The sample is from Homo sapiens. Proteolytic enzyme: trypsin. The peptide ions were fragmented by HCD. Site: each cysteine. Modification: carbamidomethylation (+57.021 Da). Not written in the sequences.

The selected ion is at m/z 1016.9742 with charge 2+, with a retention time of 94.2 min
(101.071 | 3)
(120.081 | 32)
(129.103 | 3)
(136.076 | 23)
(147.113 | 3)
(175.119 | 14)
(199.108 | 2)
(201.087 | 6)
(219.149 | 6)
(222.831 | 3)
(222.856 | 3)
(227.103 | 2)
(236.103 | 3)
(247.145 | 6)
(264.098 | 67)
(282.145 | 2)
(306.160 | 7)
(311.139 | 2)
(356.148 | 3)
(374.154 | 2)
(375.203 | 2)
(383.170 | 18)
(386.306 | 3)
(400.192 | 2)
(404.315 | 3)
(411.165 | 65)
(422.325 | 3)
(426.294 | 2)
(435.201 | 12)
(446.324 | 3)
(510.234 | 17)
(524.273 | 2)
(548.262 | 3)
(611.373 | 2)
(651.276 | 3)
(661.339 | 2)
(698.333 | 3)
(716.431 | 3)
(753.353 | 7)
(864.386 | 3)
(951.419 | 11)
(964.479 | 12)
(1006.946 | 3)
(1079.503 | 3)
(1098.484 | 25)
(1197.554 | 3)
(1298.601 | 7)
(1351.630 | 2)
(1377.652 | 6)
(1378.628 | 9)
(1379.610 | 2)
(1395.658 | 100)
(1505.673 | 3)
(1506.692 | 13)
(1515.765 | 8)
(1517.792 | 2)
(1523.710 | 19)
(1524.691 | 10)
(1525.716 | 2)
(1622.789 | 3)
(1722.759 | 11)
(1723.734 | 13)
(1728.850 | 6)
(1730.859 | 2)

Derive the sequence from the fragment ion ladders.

Charge 2+ and m/z 1016.9742 put the neutral mass of the precursor at 2031.934 Da.

y ions in order from the C-terminus, measured from water plus a proton (19.018):
y1 175.119: +156.101 = R
y2 306.160: +131.041 = M
y3 435.201: +129.041 = E
y5 651.276: +216.075 = tentatively D + T, or E + S, order unknown
y7 864.386: +213.110 = tentatively G + R, or N + V, order unknown
y8 951.419: +87.033 = S
y9 1098.484: +147.065 = F
y10 1197.554: +99.070 = V
y11 1298.601: +101.047 = T
y12 1395.658: +97.057 = P
y13 1523.710: +128.052 = Q
y14 1622.789: +99.079 = V
From the last y ion to the intact peptide (MH+): 410.15 = unidentified residues

The b ladder begins at 1.007 (a proton) and is read from the N-terminus:
b(n) 264.098: +263.091 = unidentified residues
b(n) 411.165: +147.067 = F
b(n) 510.234: +99.069 = V

From these steps alone: <gap 263.091>FVQPTVFS<gap 213.110><gap 216.075>EMR.

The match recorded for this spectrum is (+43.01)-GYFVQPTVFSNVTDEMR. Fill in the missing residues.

263.091: (+43.01)-GY, 263.091 by calculation
213.110: NV, 213.111 by calculation
216.075: TD, 216.075 by calculation
Calculated mass 2031.936 Da; observed 2031.934 Da.

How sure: 0.99
Fragment matches:
101.071 immonium Q
120.081 immonium F
136.076 immonium Y
175.119 y1
199.108 internal PT
219.149 internal FV-CO
236.103 a2
247.145 internal FV
264.098 b2
306.160 y2
311.139 internal YF
375.203 internal FVQ
383.170 a3
411.165 b3
435.201 y3
510.234 b4
651.276 y5
698.333 y12^2+
753.353 y13-H2O^2+
864.386 y7
951.419 y8
1098.484 y9
1197.554 y10
1298.601 y11
1377.652 y12-H2O
1378.628 y12-NH3
1395.658 y12
1506.692 y13-NH3
1523.710 y13
1622.789 y14